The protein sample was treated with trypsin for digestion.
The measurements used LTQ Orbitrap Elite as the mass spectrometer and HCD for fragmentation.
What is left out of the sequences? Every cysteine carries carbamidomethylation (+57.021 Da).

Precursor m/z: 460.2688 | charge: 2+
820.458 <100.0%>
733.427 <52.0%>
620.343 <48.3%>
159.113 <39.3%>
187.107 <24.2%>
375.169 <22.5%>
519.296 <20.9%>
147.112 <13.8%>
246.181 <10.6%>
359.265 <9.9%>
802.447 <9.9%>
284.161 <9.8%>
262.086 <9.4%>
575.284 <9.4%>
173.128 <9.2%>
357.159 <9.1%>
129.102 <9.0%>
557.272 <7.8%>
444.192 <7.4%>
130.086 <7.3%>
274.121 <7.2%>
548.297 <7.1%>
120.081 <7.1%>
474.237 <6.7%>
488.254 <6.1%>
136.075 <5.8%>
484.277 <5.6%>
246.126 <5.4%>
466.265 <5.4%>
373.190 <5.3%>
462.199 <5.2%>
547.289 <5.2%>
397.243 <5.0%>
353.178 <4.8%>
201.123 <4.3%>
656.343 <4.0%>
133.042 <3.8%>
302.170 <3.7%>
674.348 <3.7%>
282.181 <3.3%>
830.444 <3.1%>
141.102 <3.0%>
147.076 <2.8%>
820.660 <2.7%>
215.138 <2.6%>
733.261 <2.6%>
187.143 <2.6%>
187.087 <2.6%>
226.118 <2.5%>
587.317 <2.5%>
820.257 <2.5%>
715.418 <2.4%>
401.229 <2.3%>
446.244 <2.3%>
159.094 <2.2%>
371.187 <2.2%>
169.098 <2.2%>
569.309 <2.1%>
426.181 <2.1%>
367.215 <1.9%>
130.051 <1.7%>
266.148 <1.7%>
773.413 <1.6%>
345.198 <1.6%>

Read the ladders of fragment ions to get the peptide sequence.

The neutral mass of the precursor (m/z 460.2688, 2+) is 918.523 Da.

Stepping through the y ions from the C-terminus, beginning from water plus a proton (19.018):
y1 147.112: +128.094 = K
y2 246.181: +99.069 = V
y3 359.265: +113.084 = L/I
y4 519.296: +160.031 = C(+57.02)
y5 620.343: +101.047 = T
y6 733.427: +113.084 = L/I
y7 820.458: +87.031 = S
MH+ - last y ion: 99.07 = V

b series, reading in from the N-terminus, initial value a proton (1.007):
b2 187.107: +186.100 = a mass that would fit S + V
b? 674.348: +487.241 = residues not identified by this step
b? 773.413: +99.065 = V
Subtracting water and the last b ion from MH+: 128.11 = K

Match: VSLTCLVK, calculated mass 918.521 Da. The mass differences alone cannot distinguish L from I.

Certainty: 99%
Marked peaks: 129.10 is y1-H2O, 130.09 is y1-NH3, 133.04 is C(cam) immonium, 147.11 is y1, 159.11 is a2, 169.10 is b2-H2O, 173.13 is internal SL-CO, 187.11 is b2, 187.14 is internal LT-CO, 201.12 is internal SL, 215.14 is internal LT, 246.13 is internal CL-CO, 246.18 is y2, 262.09 is internal TC, 274.12 is internal CL, 282.18 is b3-H2O, 284.16 is internal SLT-H2O, 302.17 is internal SLT, 357.16 is internal LTC-H2O, 359.27 is y3, 367.22 is y6++, 373.19 is internal CLV, 375.17 is internal LTC, 462.20 is internal SLTC, 474.24 is internal TCLV, 488.25 is internal LTCL, 519.30 is y4, 620.34 is y5, 656.34 is b6-H2O, 674.35 is b6, 715.42 is y6-H2O, 733.43 is y6, 773.41 is b7, 802.45 is y7-H2O, 820.46 is y7